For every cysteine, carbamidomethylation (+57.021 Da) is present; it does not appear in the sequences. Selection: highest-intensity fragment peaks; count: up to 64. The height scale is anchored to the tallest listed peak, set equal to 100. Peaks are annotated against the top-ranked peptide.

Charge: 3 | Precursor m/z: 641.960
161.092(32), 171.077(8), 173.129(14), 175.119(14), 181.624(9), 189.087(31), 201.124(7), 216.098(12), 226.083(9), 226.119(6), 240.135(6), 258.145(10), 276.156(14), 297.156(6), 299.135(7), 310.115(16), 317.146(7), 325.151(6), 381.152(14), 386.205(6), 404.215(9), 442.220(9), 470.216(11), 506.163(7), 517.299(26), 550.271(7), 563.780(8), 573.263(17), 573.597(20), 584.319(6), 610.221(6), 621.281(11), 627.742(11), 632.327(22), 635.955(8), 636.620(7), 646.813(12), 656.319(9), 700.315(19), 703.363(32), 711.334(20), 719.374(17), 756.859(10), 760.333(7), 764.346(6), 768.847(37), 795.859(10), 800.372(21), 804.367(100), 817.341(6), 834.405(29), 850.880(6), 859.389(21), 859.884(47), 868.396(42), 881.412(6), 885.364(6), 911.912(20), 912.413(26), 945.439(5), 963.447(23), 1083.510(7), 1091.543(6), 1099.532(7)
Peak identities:
276.156	y2 +EK
404.215	y3 +Q
517.299	y4 +L
632.327	y5 +D
703.363	y6 +A
834.405	y7 +M
963.447	y8 +E
1091.543	y9 +K
646.813	y11^2 +SN
711.334	y12^2 +E
768.847	y13^2 +D
804.367	y14^2 +A
868.396	y15^2 +Q
911.912	y16^2 +S
189.087	b2 +TS
317.146	b3 +Q
258.145	y2-H2O
386.205	y3-H2O
945.439	y8-H2O
760.333	y13-NH3^2
795.859	y14-NH3^2
859.389	y15-H2O^2
859.884	y15-NH3^2
171.077	b2-H2O
299.135	b3-H2O
161.092	a2
635.955	precursor-H2O^3
216.098	int SQ
912.413	y16^2 13C
Candidate: TSQADESNKEMADLQEK
Probability correct: 0.99
Alternatives: none found
Modifications: none | Chemical formula: C76H126N22O34S | Theoretical neutral mass: 1922.8528 Da | Intensity explained: 65% | Bonds covered: 14 of 16 | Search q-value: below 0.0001 | Observed mass: 1922.858 Da | Order taken from the database: S7-N8, E16-K17

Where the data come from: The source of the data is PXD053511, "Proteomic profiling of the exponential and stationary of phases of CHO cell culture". Source organism: Cricetulus griseus. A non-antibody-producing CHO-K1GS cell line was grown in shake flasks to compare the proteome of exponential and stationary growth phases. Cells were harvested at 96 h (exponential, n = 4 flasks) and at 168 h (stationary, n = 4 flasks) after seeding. Sample details: strain: CHO-K1GS (non-antibody producing); material: cell pellet; medium: CD FortiCHO with 4 mM L-glutamine; treatment: cycloheximide before harvest; dose: 100 µg/ml for 5 min; time: 96 h (exponential phase). Proteins were subjected to digestion with trypsin. Setup: Orbitrap Eclipse, HCD.